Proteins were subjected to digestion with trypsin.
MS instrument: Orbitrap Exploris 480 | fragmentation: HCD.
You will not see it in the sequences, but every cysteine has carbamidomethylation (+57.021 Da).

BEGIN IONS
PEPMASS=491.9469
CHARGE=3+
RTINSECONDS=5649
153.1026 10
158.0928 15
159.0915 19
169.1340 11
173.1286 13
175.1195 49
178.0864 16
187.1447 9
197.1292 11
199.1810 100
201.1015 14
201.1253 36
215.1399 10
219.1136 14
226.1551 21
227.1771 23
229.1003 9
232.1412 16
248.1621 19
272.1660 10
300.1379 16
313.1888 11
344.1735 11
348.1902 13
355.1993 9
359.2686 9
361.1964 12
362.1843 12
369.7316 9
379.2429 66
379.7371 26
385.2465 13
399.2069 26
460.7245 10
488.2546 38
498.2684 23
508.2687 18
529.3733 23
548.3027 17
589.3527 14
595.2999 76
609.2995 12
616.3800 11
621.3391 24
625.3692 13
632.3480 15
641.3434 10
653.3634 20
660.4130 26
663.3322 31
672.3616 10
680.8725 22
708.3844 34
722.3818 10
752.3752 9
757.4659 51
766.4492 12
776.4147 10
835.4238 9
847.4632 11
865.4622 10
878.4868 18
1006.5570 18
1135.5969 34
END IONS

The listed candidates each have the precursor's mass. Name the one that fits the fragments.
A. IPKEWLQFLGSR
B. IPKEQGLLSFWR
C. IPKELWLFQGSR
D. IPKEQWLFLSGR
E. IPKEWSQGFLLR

Candidate B. The b and y ions that match come to 5 for A, 12 for B, 5 for C, 7 for D and 5 for E.

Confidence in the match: 0.99
Assignments:
mz,ion
158.09,y1-NH3
159.09,imm W
175.12,y1
344.17,y2-NH3
348.19,int. LSF
355.20,int. PKE
361.20,y2
508.27,y3
595.30,y4
625.37,a6
632.35,y10^2+
653.36,b6
672.36,y11-NH3^2+
680.87,y11^2+
708.38,y5
766.45,b7
878.49,y7
1006.56,y8
1135.60,y9